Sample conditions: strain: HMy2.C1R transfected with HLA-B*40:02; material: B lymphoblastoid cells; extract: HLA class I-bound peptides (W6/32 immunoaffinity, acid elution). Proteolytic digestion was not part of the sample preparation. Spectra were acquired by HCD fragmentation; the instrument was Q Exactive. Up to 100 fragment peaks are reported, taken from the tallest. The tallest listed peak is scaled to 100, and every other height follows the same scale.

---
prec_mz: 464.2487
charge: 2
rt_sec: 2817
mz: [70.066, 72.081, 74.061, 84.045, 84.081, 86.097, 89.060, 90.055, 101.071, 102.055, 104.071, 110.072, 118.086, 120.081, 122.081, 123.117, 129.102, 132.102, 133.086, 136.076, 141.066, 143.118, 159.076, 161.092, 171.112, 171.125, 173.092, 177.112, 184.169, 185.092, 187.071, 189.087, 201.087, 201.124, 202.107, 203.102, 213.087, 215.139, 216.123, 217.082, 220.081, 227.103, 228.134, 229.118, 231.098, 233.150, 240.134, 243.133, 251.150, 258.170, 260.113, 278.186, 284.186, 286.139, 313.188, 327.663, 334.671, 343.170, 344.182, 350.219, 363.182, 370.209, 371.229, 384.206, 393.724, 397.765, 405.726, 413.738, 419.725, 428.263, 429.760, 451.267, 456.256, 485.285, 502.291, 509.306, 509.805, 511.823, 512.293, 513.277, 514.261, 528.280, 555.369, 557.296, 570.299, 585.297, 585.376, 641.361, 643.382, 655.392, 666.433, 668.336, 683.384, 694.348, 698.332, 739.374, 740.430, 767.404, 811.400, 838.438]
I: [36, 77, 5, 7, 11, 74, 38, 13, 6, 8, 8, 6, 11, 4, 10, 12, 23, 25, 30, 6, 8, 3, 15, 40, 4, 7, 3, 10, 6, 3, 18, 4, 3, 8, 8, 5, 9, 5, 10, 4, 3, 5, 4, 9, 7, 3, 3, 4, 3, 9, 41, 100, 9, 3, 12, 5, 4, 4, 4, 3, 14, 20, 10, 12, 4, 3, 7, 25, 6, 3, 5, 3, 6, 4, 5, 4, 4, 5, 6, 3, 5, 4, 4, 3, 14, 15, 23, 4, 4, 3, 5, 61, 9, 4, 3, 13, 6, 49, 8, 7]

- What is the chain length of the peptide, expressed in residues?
  The peptide has 9 residues.

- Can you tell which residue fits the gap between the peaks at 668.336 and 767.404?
  It works out to 99.068, which fits valine (V) (residue mass 99.068).

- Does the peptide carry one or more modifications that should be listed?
  None.

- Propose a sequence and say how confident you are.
  GERIPDVAA
Probability: 0.98

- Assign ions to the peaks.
  72.081 (immonium V), 86.097 (immonium L/I), 668.336 (b6), 767.404 (b7), 161.092 (y2), 70.066 (immonium P), 187.071 (b2), 159.076 (a2), 90.055 (y1), 384.206 (b7^2+), 102.055 (immonium E), 838.438 (b8), 84.045 (immonium E-18), 456.256 (b4), 419.725 (b8^2+), 343.170 (b3), 334.671 (b6^2+), 286.139 (internal DVA), 428.263 (a4)

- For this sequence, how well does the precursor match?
  Calculated m/z 464.2483 implies an error of +0.8 ppm.